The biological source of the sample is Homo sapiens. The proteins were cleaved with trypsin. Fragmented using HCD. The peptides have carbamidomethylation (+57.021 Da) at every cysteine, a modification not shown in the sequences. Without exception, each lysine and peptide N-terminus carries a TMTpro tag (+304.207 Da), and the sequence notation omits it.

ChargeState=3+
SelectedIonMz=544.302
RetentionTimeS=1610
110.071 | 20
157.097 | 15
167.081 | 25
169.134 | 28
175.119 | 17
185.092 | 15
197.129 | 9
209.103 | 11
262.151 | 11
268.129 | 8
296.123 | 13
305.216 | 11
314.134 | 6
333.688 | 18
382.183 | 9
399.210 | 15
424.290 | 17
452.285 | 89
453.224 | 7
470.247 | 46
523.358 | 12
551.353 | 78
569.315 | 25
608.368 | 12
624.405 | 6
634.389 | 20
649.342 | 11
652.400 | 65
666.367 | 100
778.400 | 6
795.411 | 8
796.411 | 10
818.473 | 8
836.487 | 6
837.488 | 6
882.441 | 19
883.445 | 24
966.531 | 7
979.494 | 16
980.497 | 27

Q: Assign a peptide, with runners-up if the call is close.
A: FVTPSEPVAHSR [0.99]

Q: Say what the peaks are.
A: 175.119 = y1 +R, 262.151 = y2 +S, 399.210 = y3 +H, 470.247 = y4 +A, 569.315 = y5 +V, 666.367 = y6 +P, 333.688 = y6++, 795.411 = y7 +E, 882.441 = y8 +S, 979.494 = y9 +P, 452.285 = b1 +F, 551.353 = b2 +V, 652.400 = b3 +T, 836.487 = b5 +PS, 382.183 = y3-NH3, 453.224 = y4-NH3, 649.342 = y6-NH3, 634.389 = b3-H2O, 818.473 = b5-H2O, 424.290 = a1, 523.358 = a2, 624.405 = a3, 157.097 = internal PS-CO, 167.081 = internal PS-H2O, 169.134 = internal PV-CO, 185.092 = internal PS, 197.129 = internal PV, 209.103 = internal AH, 296.123 = internal PSE-H2O, 314.134 = internal PSE, 110.071 = immonium H, 305.216 = tag ion, 837.488 = b5 iso1

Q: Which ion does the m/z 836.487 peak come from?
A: The ion b5 gives the peak at m/z 836.487; it corresponds to the first 5 residues (FVTPS), charge 1+.

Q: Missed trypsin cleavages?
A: Missed sites: 0.